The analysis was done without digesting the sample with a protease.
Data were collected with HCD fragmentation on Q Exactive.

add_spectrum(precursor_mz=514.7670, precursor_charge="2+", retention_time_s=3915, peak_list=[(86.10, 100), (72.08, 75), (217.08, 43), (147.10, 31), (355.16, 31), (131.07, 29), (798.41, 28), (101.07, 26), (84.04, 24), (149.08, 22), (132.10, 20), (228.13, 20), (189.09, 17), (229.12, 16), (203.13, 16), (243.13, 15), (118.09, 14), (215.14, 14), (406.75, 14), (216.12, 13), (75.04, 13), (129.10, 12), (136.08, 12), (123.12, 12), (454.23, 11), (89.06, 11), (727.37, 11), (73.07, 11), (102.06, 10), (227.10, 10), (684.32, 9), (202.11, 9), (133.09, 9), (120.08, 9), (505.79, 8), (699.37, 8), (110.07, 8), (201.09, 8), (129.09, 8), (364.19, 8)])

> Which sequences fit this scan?
SELPEQVQV, 0.98

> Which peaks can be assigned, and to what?
72.08 (imm V) | 84.04 (imm E-H2O) | 86.10 (imm L/I) | 101.07 (imm Q) | 102.06 (imm E) | 118.09 (y1+) | 189.09 (a2+) | 217.08 (b2+) | 228.13 (y2-H2O+) | 229.12 (y2-NH3+) | 355.16 (PEQ internal) | 454.23 (PEQV internal) | 684.32 (b6+) | 699.37 (y6+)